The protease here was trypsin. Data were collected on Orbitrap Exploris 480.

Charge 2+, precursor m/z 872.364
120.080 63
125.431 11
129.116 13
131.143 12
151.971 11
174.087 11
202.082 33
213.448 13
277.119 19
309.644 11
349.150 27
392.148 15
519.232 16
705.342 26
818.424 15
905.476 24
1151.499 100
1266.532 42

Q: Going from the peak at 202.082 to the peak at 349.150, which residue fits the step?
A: Here the gap is 147.068, a match for phenylalanine (F) with its residue mass of 147.068.

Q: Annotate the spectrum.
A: 519.232 y4; 705.342 y6; 818.424 y7; 1151.499 y10; 1266.532 y11; 202.082 b2; 349.150 b3; 174.087 a2; 277.119 internal FE; 120.080 immonium F

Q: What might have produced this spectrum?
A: NSFEDPC(mmts)SLSVENEK (99%)

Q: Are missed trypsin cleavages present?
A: Missed sites: 0.